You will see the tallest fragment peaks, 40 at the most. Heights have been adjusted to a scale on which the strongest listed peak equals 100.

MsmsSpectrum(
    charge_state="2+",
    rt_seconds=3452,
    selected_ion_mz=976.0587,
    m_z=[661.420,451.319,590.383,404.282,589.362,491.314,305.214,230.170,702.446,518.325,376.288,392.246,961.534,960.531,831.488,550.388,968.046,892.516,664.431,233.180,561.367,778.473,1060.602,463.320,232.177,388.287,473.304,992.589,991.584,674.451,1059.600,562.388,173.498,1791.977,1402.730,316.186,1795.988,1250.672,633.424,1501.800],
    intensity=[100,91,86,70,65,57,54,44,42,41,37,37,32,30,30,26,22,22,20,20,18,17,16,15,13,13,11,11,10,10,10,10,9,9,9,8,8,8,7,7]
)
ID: (tmtpro)-VNAIEEVNNNVK(tmtpro)
How sure: almost certain
PTMs: a TMTpro tag on the N-terminus and a TMTpro tag on K12
Molecular formula: C72[13C]14H145N19[15N]4O27
Error: -0.1 ppm
Explained intensity: 56%
Backbone bonds with an ion: 11 of 11
Protein: Golgi associated, gamma adaptin ear containing, ARF binding protein 1 (Gga1, A0A8I6GLY6)
Organism: Rattus norvegicus
Order not shown by the fragments: none
Assigned peaks: 305.21 tag ion, 376.29 a(1), 404.28 b(1), 451.32 y(1), 518.33 b(2), 550.39 y(2), 561.37 a(3), 589.36 b(3), 664.43 y(3), 674.45 a(4), 702.45 b(4), 778.47 y(4), 831.49 b(5), 892.52 y(5), 960.53 b(6), 961.53 b(6) isotope, 991.58 y(6), 992.59 y(6) isotope, 1059.60 b(7)

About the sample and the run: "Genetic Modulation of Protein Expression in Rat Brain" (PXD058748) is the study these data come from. Biological source: Rattus norvegicus. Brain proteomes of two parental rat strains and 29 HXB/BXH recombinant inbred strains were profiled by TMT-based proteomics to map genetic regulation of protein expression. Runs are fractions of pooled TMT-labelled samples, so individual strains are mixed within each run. Enzyme used for proteolysis: trypsin. The mass spectrometer used was Orbitrap Fusion, with HCD as the fragmentation method.